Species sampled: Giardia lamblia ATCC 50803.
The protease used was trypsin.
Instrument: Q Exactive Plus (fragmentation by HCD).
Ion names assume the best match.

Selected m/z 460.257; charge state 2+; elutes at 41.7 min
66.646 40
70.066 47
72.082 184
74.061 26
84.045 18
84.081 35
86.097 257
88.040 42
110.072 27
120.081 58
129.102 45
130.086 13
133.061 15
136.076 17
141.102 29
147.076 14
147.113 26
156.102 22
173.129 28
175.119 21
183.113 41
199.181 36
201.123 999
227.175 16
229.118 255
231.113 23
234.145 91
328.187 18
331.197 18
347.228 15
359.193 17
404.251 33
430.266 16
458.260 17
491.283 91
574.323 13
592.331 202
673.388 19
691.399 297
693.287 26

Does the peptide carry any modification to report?
None.

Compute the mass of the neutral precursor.
Mass (neutral) 918.499 Da, computed as (m/z − 1.00728) × 2.

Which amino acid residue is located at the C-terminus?
Lysine (K).

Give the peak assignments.
72.082 (Imm-V), 74.061 (Imm-T), 84.081 (Imm-K-NH3), 86.097 (Imm-L/I), 88.040 (a1), 129.102 (y1-H2O), 130.086 (y1-NH3), 147.113 (y1), 201.123 (a2), 229.118 (b2), 234.145 (y2), 328.187 (b3), 347.228 (y3), 359.193 (internal TSGL), 404.251 (y4), 491.283 (y5), 574.323 (y6-H2O), 592.331 (y6), 673.388 (y7-H2O), 691.399 (y7)

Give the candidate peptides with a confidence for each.
DIVTSGLSK
Confidence in the match: secure

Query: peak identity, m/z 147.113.
m/z 147.113 is y1: the last residue (K), charge 1+.